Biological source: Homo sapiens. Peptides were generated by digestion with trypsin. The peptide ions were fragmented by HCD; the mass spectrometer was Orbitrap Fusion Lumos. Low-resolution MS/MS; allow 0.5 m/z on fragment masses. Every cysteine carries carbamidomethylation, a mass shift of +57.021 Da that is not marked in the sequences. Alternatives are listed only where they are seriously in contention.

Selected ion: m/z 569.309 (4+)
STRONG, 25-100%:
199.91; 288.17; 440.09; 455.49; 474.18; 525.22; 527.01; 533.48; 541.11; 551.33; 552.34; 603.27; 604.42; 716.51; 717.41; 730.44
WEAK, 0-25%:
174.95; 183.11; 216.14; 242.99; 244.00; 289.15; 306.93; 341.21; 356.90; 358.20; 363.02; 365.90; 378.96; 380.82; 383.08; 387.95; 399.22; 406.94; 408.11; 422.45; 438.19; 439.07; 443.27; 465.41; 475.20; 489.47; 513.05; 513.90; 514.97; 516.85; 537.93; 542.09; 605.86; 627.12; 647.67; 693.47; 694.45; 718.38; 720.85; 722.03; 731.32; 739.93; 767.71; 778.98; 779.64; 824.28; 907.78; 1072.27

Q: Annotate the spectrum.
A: y1 174.95, y2 288.17, y4 474.18, y5 603.27, y6 716.51, y14^2+ 778.98, b13^2+ 730.44, y4 13C 475.20, y5 13C 604.42, y6 13C 717.41

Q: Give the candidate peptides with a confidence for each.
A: YKDVIVVHAGETFVLEADIR (0.99)